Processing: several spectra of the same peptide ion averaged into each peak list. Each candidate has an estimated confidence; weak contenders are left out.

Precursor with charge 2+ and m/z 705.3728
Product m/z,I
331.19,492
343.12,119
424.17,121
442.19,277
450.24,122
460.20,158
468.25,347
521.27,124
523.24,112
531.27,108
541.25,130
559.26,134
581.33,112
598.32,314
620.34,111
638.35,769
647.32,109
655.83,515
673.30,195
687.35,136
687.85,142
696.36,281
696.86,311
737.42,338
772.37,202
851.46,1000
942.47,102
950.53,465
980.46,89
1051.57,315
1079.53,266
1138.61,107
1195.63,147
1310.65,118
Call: VN(deam)GSTVNVGIHPSK
How sure: 99%
Modified residues: deamidation on N2
Monoisotopic mass: 1408.7310 Da
Share of listed intensity explained: 90%
Bond coverage: 11 of 13
Explained peaks:
331.19	y3
442.19	b5-H2O
450.24	y4-H2O
460.20	b5
468.25	y4
531.27	b11-H2O++
541.25	b6-H2O
559.26	b6
581.33	y5
598.32	y12++
620.34	y6-H2O
638.35	y6
647.32	y13-NH3++
655.83	y13++
673.30	b7
696.36	parent-H2O++
696.86	parent-H2O++ isotope
737.42	y7
772.37	b8
851.46	y8
942.47	b10
950.53	y9
1051.57	y10
1079.53	b11
1138.61	y11
1195.63	y12
1310.65	y13

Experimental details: Sample origin: Zea mays. Fragmentation method: CID.